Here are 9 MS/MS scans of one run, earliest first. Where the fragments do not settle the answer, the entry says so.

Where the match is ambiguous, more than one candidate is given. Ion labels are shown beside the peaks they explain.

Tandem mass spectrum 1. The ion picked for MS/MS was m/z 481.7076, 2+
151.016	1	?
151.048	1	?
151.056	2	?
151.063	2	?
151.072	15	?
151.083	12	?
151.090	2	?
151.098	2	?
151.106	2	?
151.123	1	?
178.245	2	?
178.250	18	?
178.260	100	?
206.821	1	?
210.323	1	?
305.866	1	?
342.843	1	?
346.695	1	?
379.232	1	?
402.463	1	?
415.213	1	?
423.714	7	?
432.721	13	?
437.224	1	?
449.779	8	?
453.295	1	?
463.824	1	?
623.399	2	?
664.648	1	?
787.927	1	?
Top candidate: none found

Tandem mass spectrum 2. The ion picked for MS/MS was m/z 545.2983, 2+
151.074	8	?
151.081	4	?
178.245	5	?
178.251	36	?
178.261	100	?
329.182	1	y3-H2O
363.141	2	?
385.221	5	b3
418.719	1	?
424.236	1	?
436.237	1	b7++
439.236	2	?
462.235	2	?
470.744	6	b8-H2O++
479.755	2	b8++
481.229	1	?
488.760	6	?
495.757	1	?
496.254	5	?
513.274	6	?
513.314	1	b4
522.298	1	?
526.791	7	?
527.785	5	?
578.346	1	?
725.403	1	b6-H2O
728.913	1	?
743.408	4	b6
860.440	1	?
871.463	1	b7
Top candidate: RLDKTEQSL (confidence 90%)

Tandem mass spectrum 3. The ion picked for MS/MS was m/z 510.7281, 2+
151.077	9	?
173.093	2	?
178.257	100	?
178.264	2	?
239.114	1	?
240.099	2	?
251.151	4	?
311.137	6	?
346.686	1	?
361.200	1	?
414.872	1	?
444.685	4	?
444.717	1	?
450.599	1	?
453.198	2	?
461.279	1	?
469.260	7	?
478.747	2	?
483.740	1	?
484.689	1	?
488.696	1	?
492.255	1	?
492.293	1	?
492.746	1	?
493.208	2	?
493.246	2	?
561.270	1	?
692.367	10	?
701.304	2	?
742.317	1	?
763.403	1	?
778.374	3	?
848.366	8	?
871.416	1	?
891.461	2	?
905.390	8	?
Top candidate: unassigned

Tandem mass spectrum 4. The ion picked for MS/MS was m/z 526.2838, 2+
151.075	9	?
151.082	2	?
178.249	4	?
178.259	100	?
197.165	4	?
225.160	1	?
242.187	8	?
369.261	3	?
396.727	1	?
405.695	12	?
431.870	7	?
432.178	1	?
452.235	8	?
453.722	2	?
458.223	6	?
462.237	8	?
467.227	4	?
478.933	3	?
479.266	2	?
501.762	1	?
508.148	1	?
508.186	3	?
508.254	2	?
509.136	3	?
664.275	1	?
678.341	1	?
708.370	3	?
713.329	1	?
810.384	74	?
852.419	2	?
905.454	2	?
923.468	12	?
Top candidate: none found

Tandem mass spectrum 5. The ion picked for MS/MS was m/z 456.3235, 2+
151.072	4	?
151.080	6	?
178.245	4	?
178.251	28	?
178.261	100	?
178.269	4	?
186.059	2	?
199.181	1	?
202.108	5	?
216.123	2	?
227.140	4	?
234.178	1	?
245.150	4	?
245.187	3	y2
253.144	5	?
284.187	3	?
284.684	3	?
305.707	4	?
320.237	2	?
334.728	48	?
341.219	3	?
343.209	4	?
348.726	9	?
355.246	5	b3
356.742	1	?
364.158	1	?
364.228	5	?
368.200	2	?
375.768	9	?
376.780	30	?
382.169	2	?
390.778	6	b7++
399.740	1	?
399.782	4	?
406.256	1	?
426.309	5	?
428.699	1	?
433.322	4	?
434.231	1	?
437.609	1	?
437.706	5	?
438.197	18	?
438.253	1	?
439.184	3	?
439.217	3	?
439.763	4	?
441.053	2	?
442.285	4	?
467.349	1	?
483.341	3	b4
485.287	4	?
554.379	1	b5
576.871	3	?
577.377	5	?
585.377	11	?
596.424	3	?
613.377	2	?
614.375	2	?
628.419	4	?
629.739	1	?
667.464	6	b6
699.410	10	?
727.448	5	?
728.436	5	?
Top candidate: RVVKALLI (confidence 90%)

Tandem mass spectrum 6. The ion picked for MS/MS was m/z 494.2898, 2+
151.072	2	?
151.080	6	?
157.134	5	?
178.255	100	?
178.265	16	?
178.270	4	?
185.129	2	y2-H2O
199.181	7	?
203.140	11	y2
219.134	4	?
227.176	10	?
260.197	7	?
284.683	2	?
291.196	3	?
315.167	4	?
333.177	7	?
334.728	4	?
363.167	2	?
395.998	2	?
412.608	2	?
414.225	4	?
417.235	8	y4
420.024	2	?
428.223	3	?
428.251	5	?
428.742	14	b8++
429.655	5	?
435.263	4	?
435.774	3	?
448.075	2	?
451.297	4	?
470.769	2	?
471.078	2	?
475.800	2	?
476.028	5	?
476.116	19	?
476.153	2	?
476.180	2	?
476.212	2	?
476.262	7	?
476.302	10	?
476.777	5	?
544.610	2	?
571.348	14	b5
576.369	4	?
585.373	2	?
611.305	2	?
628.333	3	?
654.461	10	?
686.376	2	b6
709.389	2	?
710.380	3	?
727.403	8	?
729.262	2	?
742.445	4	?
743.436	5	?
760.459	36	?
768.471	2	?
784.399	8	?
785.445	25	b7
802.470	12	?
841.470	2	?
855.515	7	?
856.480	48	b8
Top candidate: SLKLEDVAL (confidence 60%); other (confidence 40%)

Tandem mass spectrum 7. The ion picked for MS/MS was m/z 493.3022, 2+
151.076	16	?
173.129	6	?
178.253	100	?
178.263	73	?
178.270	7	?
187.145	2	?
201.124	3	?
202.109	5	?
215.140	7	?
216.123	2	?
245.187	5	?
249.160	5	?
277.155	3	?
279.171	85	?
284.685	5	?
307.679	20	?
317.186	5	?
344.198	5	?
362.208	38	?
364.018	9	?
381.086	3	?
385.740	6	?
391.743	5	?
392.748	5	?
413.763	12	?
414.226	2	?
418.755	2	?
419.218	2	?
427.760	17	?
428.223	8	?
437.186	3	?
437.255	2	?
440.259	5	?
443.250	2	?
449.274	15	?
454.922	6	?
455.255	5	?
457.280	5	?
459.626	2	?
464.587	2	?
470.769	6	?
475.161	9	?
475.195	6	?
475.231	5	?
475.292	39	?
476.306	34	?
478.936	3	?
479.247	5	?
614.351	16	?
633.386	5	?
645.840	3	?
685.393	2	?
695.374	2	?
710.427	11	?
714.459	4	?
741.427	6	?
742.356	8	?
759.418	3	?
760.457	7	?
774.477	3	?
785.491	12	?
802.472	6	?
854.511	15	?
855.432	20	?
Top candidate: unassigned

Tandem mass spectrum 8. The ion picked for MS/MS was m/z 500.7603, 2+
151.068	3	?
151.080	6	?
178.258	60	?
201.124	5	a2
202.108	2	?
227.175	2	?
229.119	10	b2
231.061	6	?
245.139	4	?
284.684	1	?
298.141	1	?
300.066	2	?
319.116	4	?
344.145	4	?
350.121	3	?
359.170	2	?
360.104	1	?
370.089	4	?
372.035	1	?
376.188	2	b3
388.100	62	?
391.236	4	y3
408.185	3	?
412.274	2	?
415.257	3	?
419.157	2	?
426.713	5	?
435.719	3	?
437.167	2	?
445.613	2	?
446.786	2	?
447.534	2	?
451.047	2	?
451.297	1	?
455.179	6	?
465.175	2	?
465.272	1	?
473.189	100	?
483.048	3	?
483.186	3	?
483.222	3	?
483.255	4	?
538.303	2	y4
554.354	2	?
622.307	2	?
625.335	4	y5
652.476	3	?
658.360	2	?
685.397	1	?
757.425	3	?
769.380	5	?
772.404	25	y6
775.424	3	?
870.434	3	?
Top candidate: VEFSFPKF (confidence 90%)

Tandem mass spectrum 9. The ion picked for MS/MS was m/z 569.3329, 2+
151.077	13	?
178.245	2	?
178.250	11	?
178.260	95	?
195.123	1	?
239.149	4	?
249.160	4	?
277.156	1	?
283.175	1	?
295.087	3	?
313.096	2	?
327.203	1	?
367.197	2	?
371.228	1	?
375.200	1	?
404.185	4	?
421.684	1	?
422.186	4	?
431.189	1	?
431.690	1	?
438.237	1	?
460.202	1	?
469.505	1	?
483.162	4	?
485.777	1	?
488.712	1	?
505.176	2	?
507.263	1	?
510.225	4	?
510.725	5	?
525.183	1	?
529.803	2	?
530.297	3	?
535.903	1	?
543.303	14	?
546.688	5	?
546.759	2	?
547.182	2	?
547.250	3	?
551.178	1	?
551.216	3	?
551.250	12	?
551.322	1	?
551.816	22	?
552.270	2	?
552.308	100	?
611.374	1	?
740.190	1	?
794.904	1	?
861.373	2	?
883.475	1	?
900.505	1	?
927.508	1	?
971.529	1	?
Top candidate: no reliable match

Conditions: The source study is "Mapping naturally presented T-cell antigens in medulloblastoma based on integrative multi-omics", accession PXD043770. In terms of species, the sample is from Homo sapiens. Experimental condition: material: brain tumor tissue; clinical group: medulloblastoma; extract: HLA class I immunoprecipitation (W6/32). The experiment did not involve protease digestion of the sample. Spectra were recorded on Orbitrap Fusion Lumos using CID fragmentation.